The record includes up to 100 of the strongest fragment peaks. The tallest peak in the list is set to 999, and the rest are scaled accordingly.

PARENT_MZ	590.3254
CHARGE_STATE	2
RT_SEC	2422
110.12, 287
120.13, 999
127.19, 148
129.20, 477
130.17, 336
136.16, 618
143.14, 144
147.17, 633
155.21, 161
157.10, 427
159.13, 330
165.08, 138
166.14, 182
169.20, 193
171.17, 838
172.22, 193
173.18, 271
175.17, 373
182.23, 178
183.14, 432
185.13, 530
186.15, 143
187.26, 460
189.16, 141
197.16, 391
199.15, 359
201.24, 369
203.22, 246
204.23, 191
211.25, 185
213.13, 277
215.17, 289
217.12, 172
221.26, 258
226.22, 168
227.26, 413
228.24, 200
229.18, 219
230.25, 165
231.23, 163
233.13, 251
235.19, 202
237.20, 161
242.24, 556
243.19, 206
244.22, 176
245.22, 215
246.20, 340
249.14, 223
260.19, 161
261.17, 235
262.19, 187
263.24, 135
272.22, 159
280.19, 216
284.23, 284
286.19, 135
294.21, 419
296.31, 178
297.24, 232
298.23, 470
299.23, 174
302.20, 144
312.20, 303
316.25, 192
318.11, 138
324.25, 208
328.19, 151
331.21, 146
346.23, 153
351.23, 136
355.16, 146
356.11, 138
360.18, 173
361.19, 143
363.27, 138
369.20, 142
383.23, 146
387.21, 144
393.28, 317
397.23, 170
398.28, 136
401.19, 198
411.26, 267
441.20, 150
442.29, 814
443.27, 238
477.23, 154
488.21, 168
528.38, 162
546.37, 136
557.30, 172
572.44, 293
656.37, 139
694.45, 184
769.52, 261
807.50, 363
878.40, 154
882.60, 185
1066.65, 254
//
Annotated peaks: 120.13 is F immonium, 171.17 is b2, 147.17 is y1, 242.24 is b3, 129.20 is y1-H2O, 294.21 is y2, 807.50 is y7, 393.28 is y3, 1066.65 is y10, 694.45 is y6, 355.16 is b4-H2O, 143.14 is a2
Best match: LGAMLDSVVFK
Posterior probability: 99%
Explained intensity: 21%; Backbone bonds with an ion: 8 of 10; Protein's organism: Apis mellifera; Observed mass: 1178.636 Da; Cleavage: one end was not made by the enzyme; Order not fixed by the main ion series: D6-V8

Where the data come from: Taxon: Apis mellifera. Digestion protease: trypsin. Acquired on Orbitrap Exploris 240 with HCD. Low-resolution MS/MS; allow 0.5 m/z on fragment masses.